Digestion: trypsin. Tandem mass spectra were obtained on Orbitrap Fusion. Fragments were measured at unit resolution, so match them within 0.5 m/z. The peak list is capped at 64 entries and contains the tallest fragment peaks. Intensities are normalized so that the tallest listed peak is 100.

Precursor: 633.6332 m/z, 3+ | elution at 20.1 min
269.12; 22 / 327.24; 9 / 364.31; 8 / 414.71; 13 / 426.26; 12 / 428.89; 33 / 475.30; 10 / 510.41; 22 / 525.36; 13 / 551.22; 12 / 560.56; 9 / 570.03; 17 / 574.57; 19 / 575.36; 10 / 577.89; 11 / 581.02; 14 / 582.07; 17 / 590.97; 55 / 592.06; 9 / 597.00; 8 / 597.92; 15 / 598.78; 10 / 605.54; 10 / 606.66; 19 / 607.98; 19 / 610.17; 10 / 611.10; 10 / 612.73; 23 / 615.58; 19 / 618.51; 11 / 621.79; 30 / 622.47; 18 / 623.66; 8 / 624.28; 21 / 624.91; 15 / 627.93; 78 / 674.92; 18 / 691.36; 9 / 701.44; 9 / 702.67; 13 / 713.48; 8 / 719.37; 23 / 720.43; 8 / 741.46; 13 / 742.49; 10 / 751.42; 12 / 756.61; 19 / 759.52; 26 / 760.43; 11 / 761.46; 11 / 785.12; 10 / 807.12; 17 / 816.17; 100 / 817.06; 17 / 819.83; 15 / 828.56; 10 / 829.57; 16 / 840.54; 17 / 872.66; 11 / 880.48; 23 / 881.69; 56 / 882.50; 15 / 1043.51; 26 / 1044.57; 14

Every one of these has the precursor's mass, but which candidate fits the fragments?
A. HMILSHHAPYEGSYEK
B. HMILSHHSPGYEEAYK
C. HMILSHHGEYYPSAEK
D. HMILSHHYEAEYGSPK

Which one? D, HMILSHHYEAEYGSPK. Matched b and y ion counts: 10 for A, 11 for B, 10 for C and 20 for D.

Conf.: 0.99
Assigned peaks: b_2 = 269.12, b_7++ = 428.89, b_8++ = 510.41, y_5 = 551.22, y_10++ = 590.97, precursor-H2O+++ = 627.93, b_11++ = 674.92, a_6 = 691.36, b_6 = 719.37, b_6 M+1 = 720.43, y_7 = 751.42, b_12++ = 756.61, y_13++ = 759.52, b_13++ = 785.12, y_14++ = 816.17, b_14++ = 828.56, y_8 = 880.48, y_15++ = 881.69, y_9 = 1043.51, y_9 M+1 = 1044.57